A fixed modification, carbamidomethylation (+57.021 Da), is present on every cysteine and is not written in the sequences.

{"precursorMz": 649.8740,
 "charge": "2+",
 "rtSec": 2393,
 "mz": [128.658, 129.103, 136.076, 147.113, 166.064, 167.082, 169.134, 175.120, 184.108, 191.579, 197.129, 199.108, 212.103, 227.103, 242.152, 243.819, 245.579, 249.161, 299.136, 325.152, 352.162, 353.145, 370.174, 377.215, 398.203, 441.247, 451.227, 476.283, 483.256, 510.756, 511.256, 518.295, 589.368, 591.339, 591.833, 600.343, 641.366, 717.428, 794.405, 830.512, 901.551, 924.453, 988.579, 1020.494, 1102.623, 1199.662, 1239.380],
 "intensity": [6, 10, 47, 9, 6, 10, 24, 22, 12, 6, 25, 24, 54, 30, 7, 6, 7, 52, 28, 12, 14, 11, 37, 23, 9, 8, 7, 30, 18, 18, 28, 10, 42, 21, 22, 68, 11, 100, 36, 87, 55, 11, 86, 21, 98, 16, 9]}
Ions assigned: 169.134: a2, 175.120: y1, 184.108: internal PN-CO, 197.129: b2, 212.103: internal PN, 242.152: internal IQ, 299.136: internal PNS, 370.174: internal PNSA, 377.215: y3, 398.203: b4, 451.227: b5-H2O, 476.283: y4, 483.256: internal PNSAI, 589.368: y5, 591.339: y11-H2O++, 591.833: y11-NH3++, 600.343: y11++, 641.366: precursor-NH3++, 717.428: y6, 830.512: y7, 901.551: y8, 988.579: y9, 1102.623: y10
Peptide call: VPNSAIQLVTTR
Posterior probability: 0.99
Mods: none | Molecular formula: C56H99N17O18 | Explained intensity: 68% | Bonds covered: 10 of 11 | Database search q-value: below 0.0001 | Taxon: Gibberella zeae | Precursor neutral mass: 1297.733 Da

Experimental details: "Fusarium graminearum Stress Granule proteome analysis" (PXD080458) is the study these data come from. Sampled organism(s): Fusarium graminearum. Sample details: extract: stress granule-enriched fraction. Enzyme: trypsin. MS/MS acquired on Q Exactive.